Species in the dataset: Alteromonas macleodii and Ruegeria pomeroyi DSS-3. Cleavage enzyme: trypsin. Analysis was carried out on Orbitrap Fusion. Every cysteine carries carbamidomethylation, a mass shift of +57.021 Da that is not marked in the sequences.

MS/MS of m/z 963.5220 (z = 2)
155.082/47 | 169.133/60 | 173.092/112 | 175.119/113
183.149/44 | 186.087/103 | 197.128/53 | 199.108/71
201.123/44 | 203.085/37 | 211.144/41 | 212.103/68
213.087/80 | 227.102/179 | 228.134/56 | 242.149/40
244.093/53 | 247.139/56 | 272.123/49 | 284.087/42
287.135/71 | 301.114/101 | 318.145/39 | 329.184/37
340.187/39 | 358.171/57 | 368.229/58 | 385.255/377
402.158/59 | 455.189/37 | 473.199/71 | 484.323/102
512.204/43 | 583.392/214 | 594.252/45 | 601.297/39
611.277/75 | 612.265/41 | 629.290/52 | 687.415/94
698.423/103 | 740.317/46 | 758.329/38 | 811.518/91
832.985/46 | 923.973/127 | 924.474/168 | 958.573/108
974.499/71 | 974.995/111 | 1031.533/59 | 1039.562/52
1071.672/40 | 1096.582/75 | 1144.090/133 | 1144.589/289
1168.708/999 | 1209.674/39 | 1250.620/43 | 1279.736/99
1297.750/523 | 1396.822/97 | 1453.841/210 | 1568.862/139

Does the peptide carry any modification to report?
No reportable modification.

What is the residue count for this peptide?
18 amino acid residues.

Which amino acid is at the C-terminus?
Residue: arginine (R).

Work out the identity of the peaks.
175.12 = y1+, 385.26 = y3+, 484.32 = y4+, 583.39 = y5+, 698.42 = y6+, 958.57 = y8+, 1168.71 = y10+, 1297.75 = y11+, 1396.82 = y12+, 1453.84 = y13+, 1568.86 = y14+, 173.09 = b2+, 358.17 = b4+, 473.20 = b5+, 629.29 = b7+, 758.33 = b8+, 368.23 = y3-NH3+, 1279.74 = y11-H2O+, 155.08 = b2-H2O+, 212.10 = b3-H2O+, 455.19 = b5-H2O+, 512.20 = b6-H2O+, 611.28 = b7-H2O+, 612.27 = b7-NH3+, 740.32 = b8-H2O+, 601.30 = a7+, 169.13 = VP-CO internal, 183.15 = PL-CO internal, 186.09 = GQ internal, 197.13 = VP internal, 199.11 = EP-CO internal, 211.14 = PL internal, 227.10 = EP internal, 244.09 = QD internal, 272.12 = DGV internal, 287.14 = TGQ internal, 301.11 = GQD internal, 340.19 = EPL internal

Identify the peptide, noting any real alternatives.
ATGQDGVEPLFLDVVPIR
Chance of being right: 0.99